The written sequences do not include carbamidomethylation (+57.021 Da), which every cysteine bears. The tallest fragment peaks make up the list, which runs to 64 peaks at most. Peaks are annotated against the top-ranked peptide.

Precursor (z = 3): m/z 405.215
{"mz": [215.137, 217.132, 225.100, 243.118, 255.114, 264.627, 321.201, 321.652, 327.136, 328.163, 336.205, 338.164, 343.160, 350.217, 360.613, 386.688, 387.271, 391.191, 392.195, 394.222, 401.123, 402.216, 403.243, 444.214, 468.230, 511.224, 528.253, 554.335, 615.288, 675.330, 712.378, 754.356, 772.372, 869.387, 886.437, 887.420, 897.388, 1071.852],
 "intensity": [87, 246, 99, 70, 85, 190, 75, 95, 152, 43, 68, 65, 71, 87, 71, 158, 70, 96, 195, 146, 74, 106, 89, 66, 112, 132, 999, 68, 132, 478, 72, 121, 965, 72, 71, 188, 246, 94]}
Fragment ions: 528.253: y4 | 772.372: y6 | 675.330: y5 | 264.627: y4^2 | 386.688: y6^2 | 511.224: y4-NH3 | 754.356: y6-H2O | 391.191: y3 | 215.137: b2 | 869.387: y7-NH3 | 338.164: y5^2
Ranked matches:
1. LTLNPFHSER, 99%
Mods: none
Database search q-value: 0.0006
Observed mass: 1212.623 Da
Peptide ends: one end was not made by the enzyme

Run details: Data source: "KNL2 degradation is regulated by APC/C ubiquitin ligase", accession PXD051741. Species: Arabidopsis thaliana. Experimental condition: extract: IgG bead affinity purification, in-gel tryptic digest. The proteins underwent trypsin digestion. What were the spectra measured on? maXis.